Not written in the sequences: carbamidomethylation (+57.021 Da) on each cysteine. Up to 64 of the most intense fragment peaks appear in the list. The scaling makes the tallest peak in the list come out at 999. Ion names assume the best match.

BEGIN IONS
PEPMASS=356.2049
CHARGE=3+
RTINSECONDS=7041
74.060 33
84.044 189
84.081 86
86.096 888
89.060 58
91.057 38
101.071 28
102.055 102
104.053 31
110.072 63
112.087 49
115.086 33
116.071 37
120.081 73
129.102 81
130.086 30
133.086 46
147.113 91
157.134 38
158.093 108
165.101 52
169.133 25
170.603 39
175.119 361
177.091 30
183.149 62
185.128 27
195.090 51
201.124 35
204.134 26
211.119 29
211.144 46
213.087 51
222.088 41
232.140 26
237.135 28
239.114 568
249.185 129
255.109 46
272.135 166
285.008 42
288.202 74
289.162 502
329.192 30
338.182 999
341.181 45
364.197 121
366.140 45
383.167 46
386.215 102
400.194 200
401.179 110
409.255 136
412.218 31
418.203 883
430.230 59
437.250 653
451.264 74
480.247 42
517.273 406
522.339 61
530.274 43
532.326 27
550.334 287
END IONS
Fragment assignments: 175.12 is y(1), 289.16 is y(2), 418.20 is y(3), 517.27 is y(4), 239.11 is b(2), 338.18 is b(3), 437.25 is b(4), 550.33 is b(5), 158.09 is y(1)-NH3, 272.14 is y(2)-NH3, 400.19 is y(3)-H2O, 401.18 is y(3)-NH3, 532.33 is b(5)-H2O, 74.06 is a(1), 211.12 is a(2), 409.26 is a(4), 522.34 is a(5), 237.14 is int HV, 84.04 is immonium E-H2O, 86.10 is immonium L/I, 102.06 is immonium E, 110.07 is immonium H, 112.09 is immonium R-NH3
Putative peptide: THVVLVENR
Confidence: secure
Mods: none
Formula: C46H79N15O14
Error: -0.2 ppm
Explained intensity: 76%
Bond coverage: 7 of 8
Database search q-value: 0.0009
Source protein: tRNA-2-methylthio-N(6)-dimethylallyladenosine synthase (miaB, P56131)
Location: 376-384
Order not fixed by the main ion series: T1-H2

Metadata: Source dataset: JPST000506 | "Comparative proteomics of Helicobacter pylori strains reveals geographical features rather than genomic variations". Conditions of this sample: organism: Helicobacter pylori. The digest was prepared with trypsin.